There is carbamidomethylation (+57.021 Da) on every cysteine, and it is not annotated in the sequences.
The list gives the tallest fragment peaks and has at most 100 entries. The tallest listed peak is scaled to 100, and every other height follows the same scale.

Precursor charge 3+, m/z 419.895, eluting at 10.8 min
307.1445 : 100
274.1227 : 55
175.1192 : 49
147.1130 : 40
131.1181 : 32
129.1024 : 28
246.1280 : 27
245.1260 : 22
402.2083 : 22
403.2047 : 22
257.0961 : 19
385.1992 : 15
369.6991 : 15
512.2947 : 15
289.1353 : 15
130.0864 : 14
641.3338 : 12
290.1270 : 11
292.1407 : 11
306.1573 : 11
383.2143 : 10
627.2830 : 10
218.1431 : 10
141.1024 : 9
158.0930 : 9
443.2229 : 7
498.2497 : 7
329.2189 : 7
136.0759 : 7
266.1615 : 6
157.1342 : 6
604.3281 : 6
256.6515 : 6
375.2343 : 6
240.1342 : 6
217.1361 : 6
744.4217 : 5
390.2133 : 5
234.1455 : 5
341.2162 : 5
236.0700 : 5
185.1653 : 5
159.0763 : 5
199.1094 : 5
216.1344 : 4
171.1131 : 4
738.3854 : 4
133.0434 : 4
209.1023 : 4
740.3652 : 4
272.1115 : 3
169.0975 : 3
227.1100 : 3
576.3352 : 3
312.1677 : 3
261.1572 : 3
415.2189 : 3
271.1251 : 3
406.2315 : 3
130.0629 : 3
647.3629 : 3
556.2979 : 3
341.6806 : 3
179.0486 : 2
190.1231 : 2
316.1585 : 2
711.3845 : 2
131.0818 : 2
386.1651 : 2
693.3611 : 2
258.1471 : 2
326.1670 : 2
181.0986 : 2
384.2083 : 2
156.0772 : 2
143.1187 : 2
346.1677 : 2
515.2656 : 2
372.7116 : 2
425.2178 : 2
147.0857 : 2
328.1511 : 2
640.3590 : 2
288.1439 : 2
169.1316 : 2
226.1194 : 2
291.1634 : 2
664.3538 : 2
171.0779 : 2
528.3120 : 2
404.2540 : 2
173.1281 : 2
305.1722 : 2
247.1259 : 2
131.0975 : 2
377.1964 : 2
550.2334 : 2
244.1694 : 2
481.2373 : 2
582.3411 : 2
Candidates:
#1 APAHHPAAVSTAK, 90%
Mods: none
Molecular formula: C55H88N18O16
Monoisotopic mass: 1256.6626 Da
Explained intensity: 16%
Bond coverage: 8 of 12
Protein match: RRP12-like protein (Rrp12, Q6P5B0)
Protein positions: 275-287
Protein's organism: Mus musculus
Precursor neutral mass: 1256.663 Da
Order taken from the database: A1-P2, A8-V9, S10-A12
Fragment annotation: 129.1024 y1-H2O; 130.0864 y1-NH3; 141.1024 a2; 147.1130 y1; 169.0975 b2; 240.1342 b3; 306.1573 b6++; 341.6806 b7++; 372.7116 y8++; 377.1964 b4; 406.2315 y4; 576.3352 y6; 647.3629 y7; 744.4217 y8

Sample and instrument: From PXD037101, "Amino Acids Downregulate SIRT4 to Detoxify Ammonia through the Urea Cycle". The sample was prepared from Mus musculus. The sample: material: liver; extract: carbamyl-lysine peptide immunoenrichment. The digesting enzyme was trypsin. Precursors were fragmented using HCD; instrument: Orbitrap Fusion Lumos.